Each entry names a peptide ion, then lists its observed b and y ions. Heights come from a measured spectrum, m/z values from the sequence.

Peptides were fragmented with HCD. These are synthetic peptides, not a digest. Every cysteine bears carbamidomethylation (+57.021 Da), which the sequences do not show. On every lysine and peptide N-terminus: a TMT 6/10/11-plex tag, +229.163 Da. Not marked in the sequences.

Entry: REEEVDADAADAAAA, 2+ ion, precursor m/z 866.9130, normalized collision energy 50
[161.092] 10 = y2+
[386.271] 12 = b1+
[515.314] 4 = b2+
[529.769] 16 = b7++
[587.283] 100 = b8++
[622.801] 10 = b9++
[644.357] 12 = b3+
[715.833] 1 = b11++
[773.399] 20 = b4+
[872.468] 6 = b5+
[987.494] 23 = b6+
[1058.532] 3 = b7+
[1173.558] 14 = b8+

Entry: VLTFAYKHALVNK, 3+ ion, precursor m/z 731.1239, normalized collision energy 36
[329.239] 30 = b1+
[376.276] 100 = y1+
[442.323] 10 = b2+
[490.319] 20 = y2+
[589.387] 10 = y3+
[641.402] 20 = b7++
[702.471] 20 = y4+
[709.932] 30 = b8++
[745.450] 10 = b9++
[773.508] 20 = y5+
[801.992] 10 = b10++
[910.567] 10 = y6+

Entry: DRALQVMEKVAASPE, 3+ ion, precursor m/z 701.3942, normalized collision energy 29
[148.060] 10 = y1+
[245.113] 100 = y2+
[251.153] 3 = b2++
[286.671] 2 = b3++
[332.145] 18 = y3+
[343.213] 3 = b4++
[345.197] 16 = b1+
[407.243] 6 = b5++
[456.777] 7 = b6++
[501.298] 4 = b2+
[522.297] 5 = b7++
[586.818] 8 = b8++
[765.447] 18 = b9++
[814.982] 17 = b10++
[850.500] 29 = b11++
[879.493] 5 = y14++
[886.019] 41 = b12++
[929.535] 39 = b13++
[930.546] 18 = y7+